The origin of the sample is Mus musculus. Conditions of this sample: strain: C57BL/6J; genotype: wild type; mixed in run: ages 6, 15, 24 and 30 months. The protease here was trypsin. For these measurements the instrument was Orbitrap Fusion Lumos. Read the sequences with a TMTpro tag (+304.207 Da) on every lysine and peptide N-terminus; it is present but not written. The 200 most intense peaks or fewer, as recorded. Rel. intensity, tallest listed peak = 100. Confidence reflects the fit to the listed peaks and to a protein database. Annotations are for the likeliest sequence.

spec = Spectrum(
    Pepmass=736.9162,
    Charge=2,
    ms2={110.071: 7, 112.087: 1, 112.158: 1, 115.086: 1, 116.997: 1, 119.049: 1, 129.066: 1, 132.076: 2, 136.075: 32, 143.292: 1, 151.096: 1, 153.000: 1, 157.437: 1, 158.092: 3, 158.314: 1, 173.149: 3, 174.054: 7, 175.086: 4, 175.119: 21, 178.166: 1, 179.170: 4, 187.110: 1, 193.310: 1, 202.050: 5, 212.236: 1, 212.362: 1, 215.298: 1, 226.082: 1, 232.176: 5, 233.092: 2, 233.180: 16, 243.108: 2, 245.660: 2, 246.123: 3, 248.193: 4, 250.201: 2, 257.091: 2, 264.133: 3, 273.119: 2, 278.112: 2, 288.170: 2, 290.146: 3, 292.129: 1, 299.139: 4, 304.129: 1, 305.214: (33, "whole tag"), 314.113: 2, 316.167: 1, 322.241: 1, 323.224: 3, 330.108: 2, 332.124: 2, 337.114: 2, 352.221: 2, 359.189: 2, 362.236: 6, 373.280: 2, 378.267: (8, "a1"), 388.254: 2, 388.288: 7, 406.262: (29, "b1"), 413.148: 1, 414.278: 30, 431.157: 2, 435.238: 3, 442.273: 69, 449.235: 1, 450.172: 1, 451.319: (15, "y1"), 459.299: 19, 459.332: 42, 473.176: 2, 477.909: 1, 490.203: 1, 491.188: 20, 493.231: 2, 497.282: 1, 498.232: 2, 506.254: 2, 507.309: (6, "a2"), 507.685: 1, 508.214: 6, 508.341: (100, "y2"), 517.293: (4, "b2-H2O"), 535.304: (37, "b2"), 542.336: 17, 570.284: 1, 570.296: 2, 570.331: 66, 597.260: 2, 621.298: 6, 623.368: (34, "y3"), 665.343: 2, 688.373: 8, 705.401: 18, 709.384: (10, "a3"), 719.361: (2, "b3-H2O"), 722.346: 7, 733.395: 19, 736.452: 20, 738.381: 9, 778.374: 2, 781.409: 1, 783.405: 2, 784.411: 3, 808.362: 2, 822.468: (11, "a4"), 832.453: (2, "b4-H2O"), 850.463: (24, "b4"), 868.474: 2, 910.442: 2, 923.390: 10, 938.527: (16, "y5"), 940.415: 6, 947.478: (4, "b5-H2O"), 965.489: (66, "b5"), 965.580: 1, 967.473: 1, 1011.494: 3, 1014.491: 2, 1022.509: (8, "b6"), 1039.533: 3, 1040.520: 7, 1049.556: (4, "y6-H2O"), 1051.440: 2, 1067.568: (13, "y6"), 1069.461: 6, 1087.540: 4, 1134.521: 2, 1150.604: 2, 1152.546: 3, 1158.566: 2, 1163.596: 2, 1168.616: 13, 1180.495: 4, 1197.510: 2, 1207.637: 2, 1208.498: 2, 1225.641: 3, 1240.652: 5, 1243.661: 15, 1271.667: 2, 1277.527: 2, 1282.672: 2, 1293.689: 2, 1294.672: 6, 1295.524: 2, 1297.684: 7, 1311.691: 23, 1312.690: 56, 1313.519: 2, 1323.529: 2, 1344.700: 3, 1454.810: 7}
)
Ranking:
- TEW(+15.99)LDGK: 55%